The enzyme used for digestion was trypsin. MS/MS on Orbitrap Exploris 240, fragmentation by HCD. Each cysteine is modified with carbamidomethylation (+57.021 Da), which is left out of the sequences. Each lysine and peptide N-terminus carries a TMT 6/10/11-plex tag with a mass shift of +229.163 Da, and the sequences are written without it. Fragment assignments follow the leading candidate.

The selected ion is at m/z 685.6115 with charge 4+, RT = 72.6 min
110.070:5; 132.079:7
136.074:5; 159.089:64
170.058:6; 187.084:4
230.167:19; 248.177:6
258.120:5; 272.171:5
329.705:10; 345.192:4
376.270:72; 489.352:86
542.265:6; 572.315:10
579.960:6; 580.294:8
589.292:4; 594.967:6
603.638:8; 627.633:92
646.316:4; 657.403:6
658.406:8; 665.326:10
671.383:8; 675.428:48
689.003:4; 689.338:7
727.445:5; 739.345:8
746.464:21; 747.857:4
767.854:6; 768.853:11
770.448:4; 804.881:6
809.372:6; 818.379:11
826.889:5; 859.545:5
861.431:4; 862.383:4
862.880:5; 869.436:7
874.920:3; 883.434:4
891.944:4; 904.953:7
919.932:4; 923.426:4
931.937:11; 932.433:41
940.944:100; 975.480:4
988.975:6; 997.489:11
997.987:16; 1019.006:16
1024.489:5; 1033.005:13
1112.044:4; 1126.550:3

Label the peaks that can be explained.
136.074 -> Y immonium, 159.089 -> W immonium, 230.167 -> whole tag, 258.120 -> int. AW, 329.705 -> y3-NH3²⁺, 345.192 -> b1, 376.270 -> y1, 489.352 -> y2, 589.292 -> b13³⁺, 627.633 -> b14³⁺, 646.316 -> b8-NH3²⁺, 658.406 -> y3-NH3, 665.326 -> b15³⁺, 675.428 -> y3, 689.003 -> b16³⁺, 689.338 -> b16³⁺+i, 739.345 -> b10-NH3²⁺, 746.464 -> y4, 747.857 -> b10²⁺, 767.854 -> b11-NH3²⁺, 818.379 -> b12-NH3²⁺, 826.889 -> b12²⁺, 859.545 -> y5, 874.920 -> b13-NH3²⁺, 883.434 -> b13²⁺, 931.937 -> b14-H2O²⁺, 932.433 -> b14-NH3²⁺, 940.944 -> b14²⁺, 988.975 -> b15-NH3²⁺, 997.489 -> b15²⁺, 997.987 -> b15²⁺+i, 1024.489 -> b16-NH3²⁺, 1033.005 -> b16²⁺

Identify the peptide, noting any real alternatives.
1) DRLQSCYRGEGTLDLAWLK (near certain)

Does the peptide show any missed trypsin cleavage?
Number missed: 2, directly after R2 and R8.